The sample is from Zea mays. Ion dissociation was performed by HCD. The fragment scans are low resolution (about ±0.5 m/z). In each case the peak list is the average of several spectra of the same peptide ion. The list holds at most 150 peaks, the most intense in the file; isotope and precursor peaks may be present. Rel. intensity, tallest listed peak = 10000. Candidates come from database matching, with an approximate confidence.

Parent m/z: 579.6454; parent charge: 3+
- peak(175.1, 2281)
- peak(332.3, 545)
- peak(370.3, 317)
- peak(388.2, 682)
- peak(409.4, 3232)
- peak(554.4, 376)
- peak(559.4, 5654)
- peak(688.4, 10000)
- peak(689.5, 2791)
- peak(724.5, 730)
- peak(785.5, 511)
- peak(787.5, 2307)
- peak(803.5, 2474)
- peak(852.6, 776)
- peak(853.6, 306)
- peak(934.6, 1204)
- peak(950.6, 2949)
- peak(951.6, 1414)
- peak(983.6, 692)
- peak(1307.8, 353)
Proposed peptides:
  LKGVEFEFVEEVVGR	90%
Formula: C80H125N19O24
Calculated mass: 1735.9145 Da
Explained intensity: 81%
Ion assignments: y6+ at 688.4; y5+ at 559.4; b8+ at 950.6; y6+ iso1 at 689.5; b7+ at 803.5; y7+ at 787.5; y1+ at 175.1; b8+ iso1 at 951.6; y8+ at 934.6; b7-H2O+ at 785.5; b11+ at 1307.8; a4+ at 370.3